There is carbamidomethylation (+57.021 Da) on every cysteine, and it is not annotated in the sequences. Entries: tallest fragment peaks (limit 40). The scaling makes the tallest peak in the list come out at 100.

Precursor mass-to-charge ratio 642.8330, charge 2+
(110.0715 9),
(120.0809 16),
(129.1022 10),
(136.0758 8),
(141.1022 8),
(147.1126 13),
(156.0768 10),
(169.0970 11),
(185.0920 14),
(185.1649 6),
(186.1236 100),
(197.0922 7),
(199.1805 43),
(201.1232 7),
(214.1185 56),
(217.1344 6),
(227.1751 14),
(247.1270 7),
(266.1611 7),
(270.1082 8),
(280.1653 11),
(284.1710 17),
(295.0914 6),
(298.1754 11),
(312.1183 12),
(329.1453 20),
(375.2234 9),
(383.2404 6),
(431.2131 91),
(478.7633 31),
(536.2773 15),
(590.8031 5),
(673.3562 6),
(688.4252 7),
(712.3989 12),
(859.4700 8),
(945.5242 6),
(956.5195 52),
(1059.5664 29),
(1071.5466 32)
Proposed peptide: NVDPFSELVHK, 0.99
Precursor mass error: +0.3 ppm | Matched intensity: 57% | Bond coverage: 7 of 10 | Observed mass: 1283.651 Da | Order not fixed by the main ion series: N1-V2, S6-L8
Peak annotations: immonium H at 110.07, immonium F at 120.08, y1-18 at 129.10, y1 at 147.11, a2 at 186.12, b2-17 at 197.09, b2 at 214.12, y2-18 at 266.16, y2 at 284.17, b3-17 at 312.12, b3 at 329.15, y3 at 383.24, y8(2+) at 478.76, y9(2+) at 536.28, internal PFSELV at 673.36, y6 at 712.40, y7 at 859.47, y8 at 956.52, y9 at 1071.55
Probable co-eluting peptide: IINEQSLILDK [z=2] - b2 at 227.18, y3 at 375.22, y6 at 688.43, y8 at 945.52, y9 at 1059.57

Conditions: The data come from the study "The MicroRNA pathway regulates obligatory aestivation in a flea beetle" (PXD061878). Biological source: Psylliodes chrysocephalus. The digestion used trypsin. Mass spectrometer: Q Exactive. Fragmentation method: HCD.